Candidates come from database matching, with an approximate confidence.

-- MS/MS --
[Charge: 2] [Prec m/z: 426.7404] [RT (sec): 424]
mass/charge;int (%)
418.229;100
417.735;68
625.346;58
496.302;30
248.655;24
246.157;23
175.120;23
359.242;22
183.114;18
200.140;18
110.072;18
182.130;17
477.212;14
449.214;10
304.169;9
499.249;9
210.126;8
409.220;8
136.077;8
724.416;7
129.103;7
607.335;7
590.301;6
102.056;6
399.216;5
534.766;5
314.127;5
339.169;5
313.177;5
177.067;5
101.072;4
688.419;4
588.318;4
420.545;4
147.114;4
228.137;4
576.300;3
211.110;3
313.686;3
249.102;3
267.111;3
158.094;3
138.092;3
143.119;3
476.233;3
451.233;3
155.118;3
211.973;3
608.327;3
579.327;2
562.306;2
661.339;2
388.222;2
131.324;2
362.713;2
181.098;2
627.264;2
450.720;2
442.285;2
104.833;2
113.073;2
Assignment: QVEHIAR
Probability: 99%
Lower-ranked matches: none
Chemical formula: C36H61N13O11; Mass error: +5.7 ppm; Intensity explained: 76%; Cleavages seen: 6 of 6; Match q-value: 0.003; Precursor neutral mass: 851.466 Da; Specificity: one end was not made by the enzyme; Residues the ladder does not order: none
Peak labels: 101.072 [a1], 102.056 [immonium E], 110.072 [immonium H], 158.094 [y1-NH3], 175.120 [y1], 200.140 [a2], 210.126 [b2-H2O], 211.110 [b2-NH3], 228.137 [b2], 246.157 [y2], 248.655 [y4++], 249.102 [internal-EH-H2O], 267.111 [internal-EH], 304.169 [b5++], 313.177 [y5++], 339.169 [b3-H2O], 359.242 [y3], 362.713 [y6++], 417.735 [precursor-H2O++], 418.229 [precursor-NH3++], 451.233 [internal-EHIA], 476.233 [b4-H2O], 477.212 [b4-NH3], 496.302 [y4], 590.301 [b5-NH3], 607.335 [y5-H2O], 625.346 [y5], 661.339 [b6-NH3], 724.416 [y6]

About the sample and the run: Sample: Desulfofundulus sp. TPOSR. The sample: strain: TPOSR (DSM 110707); genome: GCF_011393055.1; material: cells; treatment: methanol (20 mM) as electron donor; time: mid-exponential phase. The sample was digested using trypsin. The instrument was Orbitrap Exploris 480, and the fragmentation method was HCD.